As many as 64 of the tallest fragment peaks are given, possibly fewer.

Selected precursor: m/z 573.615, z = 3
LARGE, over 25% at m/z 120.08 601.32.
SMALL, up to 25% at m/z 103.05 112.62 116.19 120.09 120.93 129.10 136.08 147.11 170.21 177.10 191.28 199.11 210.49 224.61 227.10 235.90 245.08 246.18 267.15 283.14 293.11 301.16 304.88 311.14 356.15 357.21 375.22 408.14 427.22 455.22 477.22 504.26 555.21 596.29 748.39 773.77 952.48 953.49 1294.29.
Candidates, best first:
1. FYEDIVGFFPEEVK (secure, 99%)
Share of listed intensity explained: 82%; Cleavages seen: 10 of 13; Organism: Bacillus subtilis; Observed mass: 1717.823 Da; Stretches of unproven order: F1-Y2, I5-V6, G7-F8
Peak annotations:
imm. F: 120.08
y1-H2O: 129.10
imm. Y: 136.08
y1: 147.11
int. PE-CO: 199.11
int. PE: 227.10
int. ED: 245.08
y2: 246.18
a2: 283.14
int. YE: 293.11
y5^2+: 301.16
b2: 311.14
int. PEE: 356.15
y3-H2O: 357.21
y3: 375.22
int. YED: 408.14
y11^3+: 427.22
int. PEEV: 455.22
y4: 504.26
b4: 555.21
y5: 601.32
y6: 748.39
y8: 952.48

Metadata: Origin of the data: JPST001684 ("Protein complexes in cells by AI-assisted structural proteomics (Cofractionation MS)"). Sample origin: Bacillus subtilis subsp. subtilis str. 168. The digest was prepared with trypsin. Source instrument: Q Exactive.